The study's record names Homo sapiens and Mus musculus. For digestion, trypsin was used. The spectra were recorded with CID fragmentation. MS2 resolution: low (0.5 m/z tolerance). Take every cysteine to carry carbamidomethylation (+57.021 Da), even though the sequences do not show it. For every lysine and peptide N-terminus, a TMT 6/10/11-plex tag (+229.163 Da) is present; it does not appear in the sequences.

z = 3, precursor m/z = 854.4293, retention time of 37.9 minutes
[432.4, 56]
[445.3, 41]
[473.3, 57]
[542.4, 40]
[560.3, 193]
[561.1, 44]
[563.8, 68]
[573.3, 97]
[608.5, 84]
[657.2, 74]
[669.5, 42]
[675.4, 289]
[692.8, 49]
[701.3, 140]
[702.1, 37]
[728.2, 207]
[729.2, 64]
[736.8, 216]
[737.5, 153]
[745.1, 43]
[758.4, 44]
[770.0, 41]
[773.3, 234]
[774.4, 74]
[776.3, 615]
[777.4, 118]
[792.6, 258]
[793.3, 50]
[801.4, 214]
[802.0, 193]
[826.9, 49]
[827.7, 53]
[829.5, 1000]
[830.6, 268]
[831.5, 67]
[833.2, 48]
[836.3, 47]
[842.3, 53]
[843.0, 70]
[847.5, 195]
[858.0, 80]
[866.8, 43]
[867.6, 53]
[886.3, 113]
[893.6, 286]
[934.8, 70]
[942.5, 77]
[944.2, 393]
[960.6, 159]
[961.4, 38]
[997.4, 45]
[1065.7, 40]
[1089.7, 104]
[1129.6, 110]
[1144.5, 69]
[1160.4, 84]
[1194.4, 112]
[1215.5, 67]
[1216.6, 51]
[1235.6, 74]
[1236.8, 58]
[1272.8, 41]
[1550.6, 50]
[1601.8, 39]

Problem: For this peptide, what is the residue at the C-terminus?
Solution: That is arginine (R).

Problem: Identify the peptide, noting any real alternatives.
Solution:
- VLSQATPAM(+15.99)AGEAELATDQQER, 99%

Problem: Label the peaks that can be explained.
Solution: 829.5 -> b6 | 776.3 -> y6 | 944.2 -> b17++ | 675.4 -> y5 | 893.6 -> b16++ | 830.6 -> b6 isotope | 792.6 -> b14-H2O++ | 736.8 -> b13++ | 801.4 -> b14++ | 728.2 -> b13-H2O++ or b5 | 847.5 -> y7 | 560.3 -> y4 | 960.6 -> y8 | 701.3 -> b12++ | 777.4 -> y6 isotope | 1194.4 -> b21++ | 1129.6 -> b20++ | 1089.7 -> y9 | 1160.4 -> y10 | 608.5 -> b10++ | 942.5 -> y8-H2O | 1144.5 -> b9 | 1215.5 -> b10 | 432.4 -> y3 | 1216.6 -> b10 isotope | 997.4 -> b8 | 561.1 -> y4 isotope | 758.4 -> y6-H2O | 1272.8 -> b11 | 1065.7 -> b19++ | 1601.8 -> b14 | 961.4 -> y8 isotope

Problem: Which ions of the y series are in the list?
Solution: y3, y4, y5, y6, y7, y8, y9 and y10.

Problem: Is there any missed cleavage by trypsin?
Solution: No missed sites.

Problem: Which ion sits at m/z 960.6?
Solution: m/z 960.6 is y8: the last 8 residues (LATDQQER), charge 1+.